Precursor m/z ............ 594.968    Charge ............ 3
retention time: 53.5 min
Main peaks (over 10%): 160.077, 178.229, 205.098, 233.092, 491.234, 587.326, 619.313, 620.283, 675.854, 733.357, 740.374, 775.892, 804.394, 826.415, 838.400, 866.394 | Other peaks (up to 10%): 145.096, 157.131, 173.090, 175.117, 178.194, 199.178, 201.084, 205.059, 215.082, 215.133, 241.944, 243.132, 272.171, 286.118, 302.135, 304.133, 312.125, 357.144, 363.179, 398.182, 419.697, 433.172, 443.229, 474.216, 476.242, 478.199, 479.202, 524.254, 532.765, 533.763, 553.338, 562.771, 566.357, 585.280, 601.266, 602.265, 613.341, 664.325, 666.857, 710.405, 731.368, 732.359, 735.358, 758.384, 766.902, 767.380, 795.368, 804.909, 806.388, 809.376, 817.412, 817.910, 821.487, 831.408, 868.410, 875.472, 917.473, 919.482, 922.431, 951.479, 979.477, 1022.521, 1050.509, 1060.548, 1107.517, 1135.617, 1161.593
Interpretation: unassigned
Precursor neutral mass: 1781.882 Da

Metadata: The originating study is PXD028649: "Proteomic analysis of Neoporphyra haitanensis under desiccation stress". organism=Pyropia haitanensis. Digested with trypsin. MS2 spectra: HCD, acquired on Orbitrap Fusion Lumos.